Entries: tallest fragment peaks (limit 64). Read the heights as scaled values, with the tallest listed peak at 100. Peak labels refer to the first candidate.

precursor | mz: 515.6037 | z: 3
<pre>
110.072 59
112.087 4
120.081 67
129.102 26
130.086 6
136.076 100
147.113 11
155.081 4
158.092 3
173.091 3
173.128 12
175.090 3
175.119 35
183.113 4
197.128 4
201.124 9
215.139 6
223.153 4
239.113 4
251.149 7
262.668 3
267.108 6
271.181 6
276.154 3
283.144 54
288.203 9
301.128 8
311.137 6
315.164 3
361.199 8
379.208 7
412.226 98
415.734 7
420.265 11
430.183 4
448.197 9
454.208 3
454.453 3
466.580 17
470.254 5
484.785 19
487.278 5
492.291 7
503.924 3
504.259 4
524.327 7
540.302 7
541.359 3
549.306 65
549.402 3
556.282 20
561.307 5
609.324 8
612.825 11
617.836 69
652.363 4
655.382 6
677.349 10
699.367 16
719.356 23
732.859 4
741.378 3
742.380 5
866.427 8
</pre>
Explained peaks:
110.07,imm H
112.09,imm R-NH3
120.08,imm F
136.08,imm Y
158.09,y1-NH3
175.12,y1
239.11,int HE-CO
262.67,y4-NH3²⁺
267.11,int HE
271.18,y4²⁺
283.14,a2
301.13,int YH
311.14,b2
412.23,y10³⁺
420.27,y7²⁺
430.18,b3-H2O
448.20,b3
466.58,y11³⁺
484.79,y8²⁺
524.33,y4-NH3
540.30,y9-H2O²⁺
541.36,y4
549.31,y9²⁺
609.32,y10-NH3²⁺
617.84,y10²⁺
699.37,y11²⁺
Proposed sequence: FYHEELNAPIRR
Confidence in the match: 0.99
Lower-ranked matches: nothing close
Modified residues: none
Monoisotopic mass: 1543.7896 Da
Mass error: -0.2 ppm
Bonds covered: 7 of 11
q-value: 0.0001
Source protein: Splicing factor C9orf78 (C9orf78, Q9NZ63)
Measured neutral mass: 1543.789 Da
Order taken from the database: L6-A8, P9-R11

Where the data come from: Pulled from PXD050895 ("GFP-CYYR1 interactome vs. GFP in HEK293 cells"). Organism: Homo sapiens. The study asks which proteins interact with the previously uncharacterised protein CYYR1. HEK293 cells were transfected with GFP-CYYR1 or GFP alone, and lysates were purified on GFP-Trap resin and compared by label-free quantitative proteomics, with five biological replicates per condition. Conditions of this sample: strain: HEK293; material: cell lysate; extract: GFP-Trap affinity pull-down. Digestion enzyme: trypsin. Fragmentation was carried out by HCD, with Q Exactive HF-X as the instrument.